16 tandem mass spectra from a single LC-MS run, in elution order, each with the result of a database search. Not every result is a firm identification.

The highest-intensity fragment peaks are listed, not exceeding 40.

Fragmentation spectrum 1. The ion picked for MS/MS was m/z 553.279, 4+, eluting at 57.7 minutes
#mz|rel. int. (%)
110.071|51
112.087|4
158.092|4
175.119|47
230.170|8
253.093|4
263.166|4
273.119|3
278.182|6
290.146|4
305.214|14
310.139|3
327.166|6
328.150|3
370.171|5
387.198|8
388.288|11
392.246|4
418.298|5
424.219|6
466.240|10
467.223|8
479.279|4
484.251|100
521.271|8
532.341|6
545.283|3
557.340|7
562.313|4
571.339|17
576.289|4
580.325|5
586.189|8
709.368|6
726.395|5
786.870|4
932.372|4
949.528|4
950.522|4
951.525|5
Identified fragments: 484.251 is y4 | 110.071 is imm(H) | 175.119 is y1 | 571.339 is b5²⁺ | 305.214 is whole tag | 466.240 is y4-H2O | 467.223 is y4-NH3 | 387.198 is y3 | 586.189 is int HDW[+31.9898]D | 709.368 is b4 | 370.171 is y3-NH3 | 580.325 is b3 | 562.313 is b3-H2O | 158.092 is y1-NH3 | 932.372 is y7 | 112.087 is imm(R-NH3) | 479.279 is b2 | 253.093 is int HD | 392.246 is b1 | 290.146 is y2 | 576.289 is b9³⁺ | 310.139 is int DPP | 273.119 is y2-NH3
Plausible peptides:
1. [+304.2071]-SSTEK[+304.2071]HDW[+31.9898]DPPDR: 85%
2. something else: 15%

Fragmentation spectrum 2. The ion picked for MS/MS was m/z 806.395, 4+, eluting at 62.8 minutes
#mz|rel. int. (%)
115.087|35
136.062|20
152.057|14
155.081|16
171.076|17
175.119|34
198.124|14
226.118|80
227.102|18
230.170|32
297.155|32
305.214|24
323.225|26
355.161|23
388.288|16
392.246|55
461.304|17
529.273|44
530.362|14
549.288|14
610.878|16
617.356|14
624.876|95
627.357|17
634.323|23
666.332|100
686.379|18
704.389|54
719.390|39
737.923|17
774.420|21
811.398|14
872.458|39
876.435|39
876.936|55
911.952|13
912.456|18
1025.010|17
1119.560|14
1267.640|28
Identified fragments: 226.118 is int AGP | 704.389 is b5 | 872.458 is y9 | 175.119 is y1 | 1267.640 is y13 | 305.214 is whole tag | 634.323 is y13²⁺ | 355.161 is int SGPP[+15.9949] | 686.379 is b5-H2O | 627.357 is y6 | 549.288 is y11²⁺ | 617.356 is b4 | 1119.560 is b10 | 811.398 is y17²⁺
Plausible peptides:
1. [+304.2071]-GPTGSP[+15.9949]GTSGPP[+15.9949]GSAGPP[+15.9949]GSP[+15.9949]GPQGSTGPQGIR: 35%
2. something else: 65%

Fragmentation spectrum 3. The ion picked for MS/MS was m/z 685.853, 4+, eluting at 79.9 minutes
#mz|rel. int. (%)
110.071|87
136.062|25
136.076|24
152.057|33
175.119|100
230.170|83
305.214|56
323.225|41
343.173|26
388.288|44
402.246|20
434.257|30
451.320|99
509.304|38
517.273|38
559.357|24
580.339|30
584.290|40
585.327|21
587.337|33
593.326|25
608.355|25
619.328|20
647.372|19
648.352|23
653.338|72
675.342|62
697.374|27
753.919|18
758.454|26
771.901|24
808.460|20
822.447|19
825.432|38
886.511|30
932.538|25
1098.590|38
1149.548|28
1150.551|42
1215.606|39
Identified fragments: 175.119 is y1 | 110.071 is imm(H) | 305.214 is whole tag | 584.290 is y5 | 825.432 is y7 | 697.374 is y6 | 343.173 is y3-NH3 | 593.326 is b5²⁺ | 771.901 is b8²⁺
Plausible peptides:
1. [+304.2071]-K[+304.2071]M[+15.9949]EGDLN[+0.9840]EMEIQLSHANR: 80%
2. [+304.2071]-K[+304.2071]MEGDLN[+0.9840]EM[+15.9949]EIQLSHANR: 5%
3. something else: 15%
Localization is not certain.

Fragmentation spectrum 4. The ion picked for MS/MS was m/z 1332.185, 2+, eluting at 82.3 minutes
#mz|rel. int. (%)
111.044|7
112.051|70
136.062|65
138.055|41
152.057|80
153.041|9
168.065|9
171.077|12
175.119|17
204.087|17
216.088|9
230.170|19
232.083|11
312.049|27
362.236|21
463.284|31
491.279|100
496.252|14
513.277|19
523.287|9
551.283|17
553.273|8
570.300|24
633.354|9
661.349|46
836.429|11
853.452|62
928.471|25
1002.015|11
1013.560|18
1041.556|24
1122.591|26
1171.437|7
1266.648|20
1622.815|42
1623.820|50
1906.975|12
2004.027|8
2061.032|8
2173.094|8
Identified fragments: 491.279 is b2 | 853.452 is y9 | 1623.820 is y18 iso1 | 661.349 is b4 | 1622.815 is y18 | 463.284 is a2 | 1122.591 is y12 | 928.471 is b7 | 570.300 is y6 | 1041.556 is b8 | 362.236 is b1 | 1266.648 is y14 | 513.277 is y5 | 1013.560 is a8 | 551.283 is int P[+15.9949]GPP[+15.9949]GL | 175.119 is y1 | 496.252 is y5-NH3 | 171.077 is int P[+15.9949]G | 1002.015 is y22²⁺ | 836.429 is y9-NH3 | 633.354 is a4 | 2173.094 is y24 | 553.273 is y6-NH3
Plausible peptides:
1. [+304.2071]-GEP[+15.9949]GPP[+15.9949]GLP[+15.9949]GSVGSP[+15.9949]GVP[+15.9949]GIGPP[+15.9949]GAR: 35%
2. something else: 65%

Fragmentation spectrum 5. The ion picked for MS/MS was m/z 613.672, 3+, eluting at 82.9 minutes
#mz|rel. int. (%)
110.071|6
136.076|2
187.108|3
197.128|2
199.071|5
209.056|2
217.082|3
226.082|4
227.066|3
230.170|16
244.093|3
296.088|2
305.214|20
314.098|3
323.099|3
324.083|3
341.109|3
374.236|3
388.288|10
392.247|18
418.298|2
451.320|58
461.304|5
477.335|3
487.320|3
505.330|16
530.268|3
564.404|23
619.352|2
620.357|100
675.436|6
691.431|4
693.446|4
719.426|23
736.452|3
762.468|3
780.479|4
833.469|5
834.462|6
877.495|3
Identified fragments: 620.357 is b3 | 451.320 is y1 | 719.426 is b4 | 564.404 is y2 | 305.214 is whole tag | 392.247 is b1 | 505.330 is b2 | 675.436 is y3-H2O | 833.469 is b5 | 199.071 is int Q[-17.0265]D-CO | 691.431 is a4 | 226.082 is int NQ[-17.0265] | 780.479 is y4 | 693.446 is y3 | 487.320 is b2-H2O | 227.066 is int Q[-17.0265]D | 877.495 is y5-H2O | 217.082 is int SE | 477.335 is a2 | 314.098 is int Q[-17.0265]DS | 762.468 is y4-H2O | 341.109 is int NQ[-17.0265]D | 296.088 is int Q[-17.0265]DS-H2O
Plausible peptides:
1. [+304.2071]-SLDVNQ[-17.0265]DSELK[+304.2071]: 70%
2. [+304.2071]-SLDVN[-17.0265]QDSELK[+304.2071]: 5%
3. something else: 25%
Localization is not certain.

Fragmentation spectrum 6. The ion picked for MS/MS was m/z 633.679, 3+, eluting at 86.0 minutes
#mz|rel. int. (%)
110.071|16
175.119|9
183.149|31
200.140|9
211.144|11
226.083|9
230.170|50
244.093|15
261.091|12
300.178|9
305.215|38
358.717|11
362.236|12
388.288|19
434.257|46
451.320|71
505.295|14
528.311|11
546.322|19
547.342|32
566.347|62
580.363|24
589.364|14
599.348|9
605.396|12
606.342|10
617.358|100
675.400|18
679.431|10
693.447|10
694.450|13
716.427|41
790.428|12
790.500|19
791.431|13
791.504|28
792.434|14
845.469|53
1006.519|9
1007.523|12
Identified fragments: 617.358 is b4 | 451.320 is y1 | 566.347 is y2 | 845.469 is b6 | 716.427 is b5 | 305.215 is whole tag | 546.322 is b3 | 244.093 is int EN | 589.364 is a4 | 261.091 is int EM | 362.236 is b1 | 528.311 is b3-H2O | 679.431 is y3 | 226.083 is int EN-H2O | 599.348 is b4-H2O
Plausible peptides:
1. [+304.2071]-GPSAVEMENIDK[+304.2071] selected as M+1: 99%

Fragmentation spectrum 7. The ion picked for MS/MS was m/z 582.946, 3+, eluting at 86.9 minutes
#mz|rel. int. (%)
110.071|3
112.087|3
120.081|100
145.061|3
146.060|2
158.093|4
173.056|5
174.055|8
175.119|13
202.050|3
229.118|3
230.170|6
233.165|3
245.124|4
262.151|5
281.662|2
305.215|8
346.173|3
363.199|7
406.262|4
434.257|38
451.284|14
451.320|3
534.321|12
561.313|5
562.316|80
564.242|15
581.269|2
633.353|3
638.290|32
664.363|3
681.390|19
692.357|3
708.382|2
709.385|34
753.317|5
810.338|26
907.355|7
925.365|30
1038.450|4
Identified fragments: 120.081 is imm(F) | 562.316 is b2 | 434.257 is b1 | 709.385 is b3 | 638.290 is y5 | 925.365 is y8 | 810.338 is y7 | 681.390 is a3 | 564.242 is y4-NH3 | 175.119 is y1 | 534.321 is a2 | 305.215 is whole tag | 363.199 is y3 | 907.355 is y8-H2O | 262.151 is y2 | 173.056 is int DG | 753.317 is y6 | 406.262 is a1 | 158.093 is y1-NH3 | 245.124 is y2-NH3 | 1038.450 is y9 | 229.118 is int LD | 145.061 is int DG-CO | 346.173 is y3-NH3 | 692.357 is b3-NH3 | 112.087 is imm(R-NH3) | 581.269 is y4
Plausible peptides:
1. [+304.2071]-EQFLDGDGW[+31.9898]TSR: 90%

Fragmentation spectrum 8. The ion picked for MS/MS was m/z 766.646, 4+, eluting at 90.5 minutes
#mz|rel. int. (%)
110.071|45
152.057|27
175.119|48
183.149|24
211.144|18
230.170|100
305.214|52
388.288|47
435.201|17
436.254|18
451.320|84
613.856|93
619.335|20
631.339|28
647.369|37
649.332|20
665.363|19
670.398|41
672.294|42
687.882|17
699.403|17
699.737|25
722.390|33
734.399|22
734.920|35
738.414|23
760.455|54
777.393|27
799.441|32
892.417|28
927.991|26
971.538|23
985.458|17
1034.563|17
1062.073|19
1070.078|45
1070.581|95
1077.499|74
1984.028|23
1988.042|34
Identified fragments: 613.856 is b5²⁺ | 1077.499 is y9 | 305.214 is whole tag | 175.119 is y1 | 670.398 is b6²⁺ | 734.920 is b7²⁺ | 799.441 is b8²⁺ | 892.417 is y7 | 777.393 is y6 | 927.991 is b11-H2O²⁺ | 649.332 is y5 | 665.363 is b3 | 436.254 is b1 | 435.201 is y3
Plausible peptides:
1. [+304.2071]-MTQEK[+304.2071]LEESSTIGQDQTLMER selected as M+1: 99%

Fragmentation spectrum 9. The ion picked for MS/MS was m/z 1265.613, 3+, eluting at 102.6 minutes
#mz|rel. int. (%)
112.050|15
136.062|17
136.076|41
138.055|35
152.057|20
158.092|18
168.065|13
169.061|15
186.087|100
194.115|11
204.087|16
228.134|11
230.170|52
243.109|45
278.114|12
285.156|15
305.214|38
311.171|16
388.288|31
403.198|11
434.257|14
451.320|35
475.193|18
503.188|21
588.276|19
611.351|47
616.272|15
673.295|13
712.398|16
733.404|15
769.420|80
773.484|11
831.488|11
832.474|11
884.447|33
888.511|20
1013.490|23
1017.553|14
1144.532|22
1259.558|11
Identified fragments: 186.087 is b2 | 769.420 is y4 | 611.351 is y2 | 243.109 is b3 | 136.076 is imm(Y) | 305.214 is whole tag | 451.320 is y1 | 884.447 is y5 | 1013.490 is y6 | 1144.532 is y7 | 503.188 is b6-NH3 | 158.092 is a2 | 712.398 is y3 | 169.061 is b2-NH3 | 616.272 is b7-NH3 | 285.156 is int GGLG | 673.295 is b8-NH3 | 278.114 is int GYG | 1259.558 is y8 | 831.488 is int PSK[+304.2071]VD | 228.134 is int IN
Plausible peptides:
1. NAGYGGLGLSIEGPSK[+304.2071]VDINC[+57.0215]EDMEDGTC[+57.0215]K[+304.2071]: 90%

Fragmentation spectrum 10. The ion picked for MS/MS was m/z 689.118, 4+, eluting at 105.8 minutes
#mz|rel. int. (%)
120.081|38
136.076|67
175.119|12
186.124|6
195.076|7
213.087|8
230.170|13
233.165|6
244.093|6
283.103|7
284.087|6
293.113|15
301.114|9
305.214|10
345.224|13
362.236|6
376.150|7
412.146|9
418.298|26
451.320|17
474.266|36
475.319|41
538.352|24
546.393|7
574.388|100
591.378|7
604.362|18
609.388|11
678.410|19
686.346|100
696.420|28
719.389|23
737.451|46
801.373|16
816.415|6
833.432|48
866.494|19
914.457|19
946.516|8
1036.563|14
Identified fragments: 833.432 is b5 | 475.319 is b2 | 120.081 is imm(F) | 696.420 is y4 | 418.298 is b1 | 538.352 is y2 | 719.389 is b4 | 678.410 is y4-H2O | 604.362 is b3 | 451.320 is y1 | 609.388 is y3 | 305.214 is whole tag | 301.114 is int GNE | 412.146 is int E[-18.0106]GNE | 946.516 is b6 | 283.103 is int E[-18.0106]GN | 591.378 is y3-H2O
Plausible peptides:
1. [+304.2071]-LGEDNINVVE[-18.0106]GNEQFISASK[+304.2071]: 30%
2. [+304.2071]-LGEDNINVVEGNE[-18.0106]QFISASK[+304.2071]: 30%
3. [+304.2071]-LGEDNINVVEGNEQFIS[-18.0106]ASK[+304.2071]: 15%
4. something else: 25%
Localization is not certain.

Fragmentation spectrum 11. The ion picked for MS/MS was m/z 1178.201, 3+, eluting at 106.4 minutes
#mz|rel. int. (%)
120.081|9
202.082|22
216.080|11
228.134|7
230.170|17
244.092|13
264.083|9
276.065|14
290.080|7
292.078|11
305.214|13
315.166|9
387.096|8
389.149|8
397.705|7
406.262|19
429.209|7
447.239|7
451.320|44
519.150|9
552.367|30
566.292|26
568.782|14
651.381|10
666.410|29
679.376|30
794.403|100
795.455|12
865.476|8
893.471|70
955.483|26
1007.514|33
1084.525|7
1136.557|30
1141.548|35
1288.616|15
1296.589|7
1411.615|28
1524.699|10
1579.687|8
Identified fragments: 794.403 is b4 | 893.471 is b5 | 451.320 is y1 | 1141.548 is y7 | 1007.514 is b6 | 552.367 is y2 | 1136.557 is b7 | 679.376 is b3 | 666.410 is y3 | 1411.615 is b9 | 566.292 is b2 | 955.483 is y5 | 202.082 is int NS | 406.262 is b1 | 1288.616 is y8 | 276.065 is int C[+57.0215]D | 305.214 is whole tag | 244.092 is int NE | 795.455 is y4 | 292.078 is int C[+57.0215]M | 651.381 is a3 | 1524.699 is b10 | 264.083 is int C[+57.0215]M-CO | 315.166 is int LNS | 519.150 is int NEC[+57.0215]D | 120.081 is imm(F) | 1579.687 is y10 | 865.476 is a5 | 389.149 is int C[+57.0215]ID | 228.134 is int LN | 290.080 is int EC[+57.0215] | 429.209 is int LNSN | 1084.525 is y6 | 1296.589 is b8
Plausible peptides:
1. [+304.2071]-TC[+57.0215]IDVNEC[+57.0215]DLNSNIC[+57.0215]MFGEC[+57.0215]ENTK[+304.2071] selected as M+1: 98%

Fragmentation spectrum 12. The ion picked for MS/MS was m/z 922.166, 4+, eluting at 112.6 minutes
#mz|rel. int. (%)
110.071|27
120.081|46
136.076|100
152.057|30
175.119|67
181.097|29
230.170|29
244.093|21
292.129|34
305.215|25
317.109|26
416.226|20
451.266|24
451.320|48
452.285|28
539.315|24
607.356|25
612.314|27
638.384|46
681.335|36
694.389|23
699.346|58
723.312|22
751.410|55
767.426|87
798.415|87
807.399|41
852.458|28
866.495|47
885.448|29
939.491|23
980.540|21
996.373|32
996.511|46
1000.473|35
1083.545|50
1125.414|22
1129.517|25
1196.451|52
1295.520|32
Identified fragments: 767.426 is b4 | 175.119 is y1 | 1196.451 is y10 | 866.495 is b5 | 638.384 is b3 | 120.081 is imm(F) | 1295.520 is y11 | 996.373 is y8 | 305.215 is whole tag | 539.315 is b2 | 1125.414 is y9 | 980.540 is b6 | 416.226 is y4
Plausible peptides:
1. [+304.2071]-SFVEVNEEGTEAAAASSC[+57.0215]FVVAEC[+57.0215]C[+57.0215]MESGPR selected as M+1: 90%

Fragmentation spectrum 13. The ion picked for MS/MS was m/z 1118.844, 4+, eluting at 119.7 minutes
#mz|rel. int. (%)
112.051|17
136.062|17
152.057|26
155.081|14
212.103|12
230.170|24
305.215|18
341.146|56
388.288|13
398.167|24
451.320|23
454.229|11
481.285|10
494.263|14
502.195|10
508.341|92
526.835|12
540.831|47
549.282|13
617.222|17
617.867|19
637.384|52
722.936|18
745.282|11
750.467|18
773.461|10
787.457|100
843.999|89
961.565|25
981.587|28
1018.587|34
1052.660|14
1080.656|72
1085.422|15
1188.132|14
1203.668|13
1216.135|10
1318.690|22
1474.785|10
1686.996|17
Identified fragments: 787.457 is b9²⁺ | 508.341 is y2 | 843.999 is b10²⁺ | 1080.656 is b4 | 341.146 is int DAGP | 637.384 is y3 | 540.831 is b4²⁺ | 1018.587 is y7 | 981.587 is b3 | 961.565 is y6 | 451.320 is y1 | 1318.690 is y10 | 617.867 is b6²⁺ | 305.215 is whole tag | 750.467 is y4 | 722.936 is b8²⁺ | 617.222 is int PSGMED | 1686.996 is b10 | 1052.660 is a4 | 155.081 is int PG | 494.263 is int PGPLE | 549.282 is b2 | 1203.668 is y9 | 212.103 is int PN | 454.229 is int PNLE | 502.195 is int PSGME | 481.285 is y6²⁺ | 1216.135 is b18²⁺ | 1474.785 is y12
Plausible peptides:
1. [+304.2071]-EDK[+304.2071]VPGPLEIPSGMEDAGPGADIIGVN[+0.9840]GQGPNLEGK[+304.2071] selected as M+1: 90%

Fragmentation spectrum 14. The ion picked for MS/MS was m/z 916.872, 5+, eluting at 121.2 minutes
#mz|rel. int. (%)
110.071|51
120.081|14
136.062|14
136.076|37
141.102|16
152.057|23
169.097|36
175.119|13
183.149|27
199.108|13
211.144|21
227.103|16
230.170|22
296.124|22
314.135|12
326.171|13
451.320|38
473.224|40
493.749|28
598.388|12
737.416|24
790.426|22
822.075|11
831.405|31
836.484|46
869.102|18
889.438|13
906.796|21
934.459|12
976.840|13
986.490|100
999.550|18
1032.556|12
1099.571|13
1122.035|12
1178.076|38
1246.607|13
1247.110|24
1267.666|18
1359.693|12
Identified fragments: 986.490 is y8 | 110.071 is imm(H) | 1178.076 is b18²⁺ | 136.076 is imm(Y) | 169.097 is int AP | 831.405 is b19³⁺ | 493.749 is y8²⁺ | 183.149 is int LP-CO | 1247.110 is b19²⁺ iso1 | 296.124 is int PES-H2O | 211.144 is int LP | 906.796 is b21³⁺ | 869.102 is b20³⁺ | 1267.666 is y11 | 227.103 is int PE | 141.102 is int AP-CO | 1246.607 is b19²⁺ | 199.108 is int PT | 889.438 is y7 | 976.840 is b23³⁺ | 175.119 is y1 | 1099.571 is y9 | 934.459 is b13²⁺ | 1359.693 is b21²⁺ | 314.135 is int PES
Plausible peptides:
1. [+304.2071]-TSYAQLLEEC[+57.0215]PRDETSGLHLLPLPESAPALPTEEQVQR selected as M+1: 90%

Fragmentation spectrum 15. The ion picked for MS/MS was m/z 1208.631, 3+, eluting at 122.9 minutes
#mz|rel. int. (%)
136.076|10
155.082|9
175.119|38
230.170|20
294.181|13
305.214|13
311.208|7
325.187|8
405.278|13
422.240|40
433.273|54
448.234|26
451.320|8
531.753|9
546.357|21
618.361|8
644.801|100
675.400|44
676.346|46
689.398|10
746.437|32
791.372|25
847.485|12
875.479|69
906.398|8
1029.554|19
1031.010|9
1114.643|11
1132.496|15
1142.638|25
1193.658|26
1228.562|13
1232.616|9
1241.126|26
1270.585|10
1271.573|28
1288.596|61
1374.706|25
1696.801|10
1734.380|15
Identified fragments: 644.801 is y11²⁺ | 875.479 is b5 | 1288.596 is y11 | 433.273 is b1 | 676.346 is y6 | 675.400 is b3 | 422.240 is int PPVQ | 175.119 is y1 | 746.437 is b4 | 1271.573 is y11-NH3 | 448.234 is y4 | 1241.126 is y22²⁺ | 1374.706 is y25²⁺ | 791.372 is y7 | 1142.638 is b8 | 546.357 is b2 | 1029.554 is b7 | 294.181 is int PPV | 405.278 is a1 | 305.214 is whole tag | 847.485 is a5 | 1114.643 is a8 | 1270.585 is y11-H2O | 1232.616 is y22-NH3²⁺ | 155.082 is int PG | 531.753 is y9²⁺ | 618.361 is int PPVQPV | 325.187 is int PVQ | 906.398 is y8
Plausible peptides:
1. [+304.2071]-QLEAEPGLPPVQPVFITVDPERDDVEAMAR selected as M+1: 90%

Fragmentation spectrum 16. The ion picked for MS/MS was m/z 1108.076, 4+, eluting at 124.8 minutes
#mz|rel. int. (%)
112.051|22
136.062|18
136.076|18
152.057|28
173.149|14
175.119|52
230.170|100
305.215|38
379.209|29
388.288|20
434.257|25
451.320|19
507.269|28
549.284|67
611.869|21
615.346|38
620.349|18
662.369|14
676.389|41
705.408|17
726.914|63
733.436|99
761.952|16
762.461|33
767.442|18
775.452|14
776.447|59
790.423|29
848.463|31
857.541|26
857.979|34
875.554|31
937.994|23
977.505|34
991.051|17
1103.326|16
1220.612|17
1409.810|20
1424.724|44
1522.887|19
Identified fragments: 733.436 is y6 | 549.284 is b2 | 726.914 is b7²⁺ | 776.447 is b8²⁺ | 175.119 is y1 | 676.389 is b6²⁺ | 305.215 is whole tag | 977.505 is y8 | 857.979 is b9²⁺ | 848.463 is y7 | 379.209 is y3 | 790.423 is b4 | 507.269 is y4 | 434.257 is b1 | 937.994 is b10²⁺ | 611.869 is b5²⁺ | 1409.810 is y9 | 1522.887 is y10 | 136.076 is imm(Y) | 620.349 is y5 | 767.442 is b8-H2O²⁺ | 1220.612 is y18²⁺ | 705.408 is y9²⁺ | 991.051 is y14²⁺ | 761.952 is y10²⁺ | 1103.326 is precursor-NH3⁴⁺ | 662.369 is b3
Plausible peptides:
1. [+304.2071]-EDIQK[+304.2071]ETVYC[+57.0215]LNDDDETEVLK[+304.2071]EDIIQGFR selected as M+2: 99%

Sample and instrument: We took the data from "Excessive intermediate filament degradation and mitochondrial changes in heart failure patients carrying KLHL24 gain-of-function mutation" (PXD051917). Sample source (organism): Homo sapiens. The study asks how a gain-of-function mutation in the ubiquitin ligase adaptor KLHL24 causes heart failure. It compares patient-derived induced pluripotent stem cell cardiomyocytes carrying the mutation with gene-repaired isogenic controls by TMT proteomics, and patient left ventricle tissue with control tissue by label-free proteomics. Enzymatic digestion was performed using trypsin. The peptide ions were fragmented by HCD; the mass spectrometer was Orbitrap Exploris 480.